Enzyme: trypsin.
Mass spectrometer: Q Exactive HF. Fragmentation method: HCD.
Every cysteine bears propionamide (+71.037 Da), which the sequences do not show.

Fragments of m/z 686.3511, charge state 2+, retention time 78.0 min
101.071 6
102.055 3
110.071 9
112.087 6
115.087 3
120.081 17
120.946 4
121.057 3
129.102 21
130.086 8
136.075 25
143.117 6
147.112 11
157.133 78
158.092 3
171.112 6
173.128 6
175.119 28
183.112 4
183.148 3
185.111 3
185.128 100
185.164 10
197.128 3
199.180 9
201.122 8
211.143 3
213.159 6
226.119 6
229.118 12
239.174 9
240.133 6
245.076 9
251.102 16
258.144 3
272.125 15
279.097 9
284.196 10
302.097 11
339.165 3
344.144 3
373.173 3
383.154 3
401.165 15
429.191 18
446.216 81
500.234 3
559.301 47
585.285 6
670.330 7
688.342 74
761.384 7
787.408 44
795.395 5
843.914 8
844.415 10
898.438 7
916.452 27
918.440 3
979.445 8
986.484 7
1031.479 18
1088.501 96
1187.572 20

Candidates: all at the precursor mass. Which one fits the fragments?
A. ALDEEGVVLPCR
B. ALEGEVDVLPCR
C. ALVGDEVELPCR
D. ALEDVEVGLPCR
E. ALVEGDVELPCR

C fits best.

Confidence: confident, 99%
Ions assigned: {"b2": 185.128, "y9": 1088.501, "y3": 446.216, "a2": 157.133, "y5": 688.342, "y4": 559.301, "y6": 787.408, "y1": 175.119, "y7": 916.452, "y10": 1187.572, "y3-NH3": 429.191, "y8": 1031.479, "internal-VGDE": 401.165, "internal-VGD": 272.125, "internal-EV": 229.118, "internal-GDE": 302.097, "internal-LV-CO": 185.164, "b3": 284.196, "internal-DE": 245.076, "internal-EV-CO": 201.122, "y7-H2O": 898.438, "y5-H2O": 670.330, "internal-LV": 213.159, "b6": 585.285, "imm R-NH3": 112.087, "internal-LP": 211.143, "internal-LP-CO": 183.148, "y1-NH3": 158.092, "imm E": 102.055, "internal-DEV": 344.144}